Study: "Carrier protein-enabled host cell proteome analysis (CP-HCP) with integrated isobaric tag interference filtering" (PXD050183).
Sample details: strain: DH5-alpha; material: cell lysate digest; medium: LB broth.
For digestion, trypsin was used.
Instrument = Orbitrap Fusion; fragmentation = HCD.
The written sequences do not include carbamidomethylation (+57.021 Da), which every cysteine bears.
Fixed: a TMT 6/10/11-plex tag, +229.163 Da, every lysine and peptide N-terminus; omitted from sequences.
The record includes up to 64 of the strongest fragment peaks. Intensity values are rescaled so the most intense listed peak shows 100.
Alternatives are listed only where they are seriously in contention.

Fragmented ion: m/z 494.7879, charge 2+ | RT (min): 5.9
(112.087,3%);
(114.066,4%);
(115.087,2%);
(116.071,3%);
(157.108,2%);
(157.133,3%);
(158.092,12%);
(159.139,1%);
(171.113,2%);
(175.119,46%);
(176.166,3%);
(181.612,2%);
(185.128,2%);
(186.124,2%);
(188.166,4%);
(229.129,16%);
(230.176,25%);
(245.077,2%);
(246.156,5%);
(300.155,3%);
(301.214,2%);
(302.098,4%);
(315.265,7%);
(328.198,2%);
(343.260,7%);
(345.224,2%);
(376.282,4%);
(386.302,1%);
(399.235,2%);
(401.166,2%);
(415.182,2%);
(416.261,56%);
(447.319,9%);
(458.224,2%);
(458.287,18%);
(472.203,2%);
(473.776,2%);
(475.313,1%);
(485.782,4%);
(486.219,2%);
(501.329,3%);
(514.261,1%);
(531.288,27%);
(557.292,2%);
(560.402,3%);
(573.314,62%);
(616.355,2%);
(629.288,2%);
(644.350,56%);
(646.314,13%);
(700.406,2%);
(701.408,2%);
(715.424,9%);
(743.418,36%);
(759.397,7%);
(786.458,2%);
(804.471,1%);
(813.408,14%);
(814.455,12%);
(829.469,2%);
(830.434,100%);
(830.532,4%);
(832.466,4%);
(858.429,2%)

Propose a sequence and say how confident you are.
IDDAVAR (prob. 99%)

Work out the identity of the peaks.
573.31 [b3]; 644.35 [b4]; 416.26 [y4]; 175.12 [y1]; 743.42 [b5]; 531.29 [y5]; 458.29 [b2]; 229.13 [y2-NH3]; 646.31 [y6]; 158.09 [y1-NH3]; 814.46 [b6]; 715.42 [a5]; 343.26 [b1]; 315.27 [a1]; 246.16 [y2]; 302.10 [DDA internal]; 485.78 [p-H2O++]; 112.09 [imm R-NH3]; 616.36 [a4]; 171.11 [AV internal]; 328.20 [y3-NH3]; 401.17 [DDAV internal]; 786.46 [a6]; 345.22 [y3]; 629.29 [y6-NH3]; 157.11 [y1-H2O]; 399.24 [y4-NH3]; 514.26 [y5-NH3]

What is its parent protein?
GMP synthase [glutamine-hydrolyzing] (guaA, P64295), residues 214 to 220 (not unique: other genes encoding it, 2).